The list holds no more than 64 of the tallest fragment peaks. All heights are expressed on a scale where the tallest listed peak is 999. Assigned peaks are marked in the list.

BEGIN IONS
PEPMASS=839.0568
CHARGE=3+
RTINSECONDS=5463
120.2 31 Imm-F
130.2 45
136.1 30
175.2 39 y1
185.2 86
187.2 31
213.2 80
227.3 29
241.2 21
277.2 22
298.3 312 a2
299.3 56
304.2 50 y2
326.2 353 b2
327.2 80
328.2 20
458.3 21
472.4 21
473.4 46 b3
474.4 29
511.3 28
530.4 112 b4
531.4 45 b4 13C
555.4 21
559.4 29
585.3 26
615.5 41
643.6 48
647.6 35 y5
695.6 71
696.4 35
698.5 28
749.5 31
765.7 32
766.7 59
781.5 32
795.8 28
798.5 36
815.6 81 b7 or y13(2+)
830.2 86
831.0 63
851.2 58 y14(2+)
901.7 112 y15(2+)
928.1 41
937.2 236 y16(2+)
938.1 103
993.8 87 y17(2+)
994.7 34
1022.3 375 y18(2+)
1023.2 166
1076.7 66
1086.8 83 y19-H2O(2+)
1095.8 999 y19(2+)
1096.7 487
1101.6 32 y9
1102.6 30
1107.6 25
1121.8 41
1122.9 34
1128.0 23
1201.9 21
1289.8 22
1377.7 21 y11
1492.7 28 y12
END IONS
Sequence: [Delta:H(2)C(2)]-IWFGIATAHDFESHDDITEER - 85%
Calculated monoisotopic mass: 2514.1452 Da
Explained intensity: 57%

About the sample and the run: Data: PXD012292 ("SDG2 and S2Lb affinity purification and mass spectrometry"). This one is from Arabidopsis thaliana. Recorded for this sample: material: seedlings; time: 10 days old. The enzyme used for digestion was trypsin. Instrument = Orbitrap Fusion. Fragment tolerance: 0.5 m/z.